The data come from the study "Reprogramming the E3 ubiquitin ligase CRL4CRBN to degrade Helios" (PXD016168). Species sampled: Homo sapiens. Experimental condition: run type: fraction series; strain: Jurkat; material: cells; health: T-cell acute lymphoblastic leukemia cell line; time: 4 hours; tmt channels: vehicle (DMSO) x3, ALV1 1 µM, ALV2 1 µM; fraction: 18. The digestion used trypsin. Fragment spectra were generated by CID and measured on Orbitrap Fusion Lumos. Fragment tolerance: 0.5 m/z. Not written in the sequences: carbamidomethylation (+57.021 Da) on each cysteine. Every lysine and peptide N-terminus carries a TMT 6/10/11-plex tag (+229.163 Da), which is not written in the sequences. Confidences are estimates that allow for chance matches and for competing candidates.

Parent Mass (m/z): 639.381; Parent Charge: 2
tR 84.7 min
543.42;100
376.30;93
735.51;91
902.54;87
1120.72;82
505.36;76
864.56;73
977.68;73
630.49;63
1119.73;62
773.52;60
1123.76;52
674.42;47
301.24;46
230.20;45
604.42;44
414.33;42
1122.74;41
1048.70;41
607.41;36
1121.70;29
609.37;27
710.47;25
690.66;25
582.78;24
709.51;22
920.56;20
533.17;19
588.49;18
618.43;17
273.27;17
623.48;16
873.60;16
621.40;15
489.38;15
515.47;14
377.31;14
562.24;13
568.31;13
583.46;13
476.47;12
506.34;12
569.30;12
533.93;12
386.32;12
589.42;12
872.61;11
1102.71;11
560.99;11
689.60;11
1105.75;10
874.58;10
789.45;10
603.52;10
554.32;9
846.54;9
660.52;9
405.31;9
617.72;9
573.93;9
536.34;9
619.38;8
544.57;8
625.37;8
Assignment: ALEMVEK (99%)
Modified residues: only the fixed ones; Formula: C51[13C]8H102N10[15N]2O16S; Intensity explained: 53%; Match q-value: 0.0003; Residues whose order the peaks leave open: none
Fragment annotation:
m/z 273.27: a(1)
m/z 301.24: b(1)
m/z 376.30: y(1)
m/z 377.31: y(1) isotope
m/z 386.32: a(2)
m/z 414.33: b(2)
m/z 489.38: y(6)++
m/z 505.36: y(2)
m/z 506.34: y(2) isotope
m/z 515.47: a(3)
m/z 543.42: b(3)
m/z 544.57: b(3) isotope
m/z 604.42: y(3)
m/z 630.49: precursor-H2O++
m/z 674.42: b(4)
m/z 735.51: y(4)
m/z 773.52: b(5)
m/z 846.54: y(5)-H2O
m/z 864.56: y(5)
m/z 902.54: b(6)
m/z 977.68: y(6)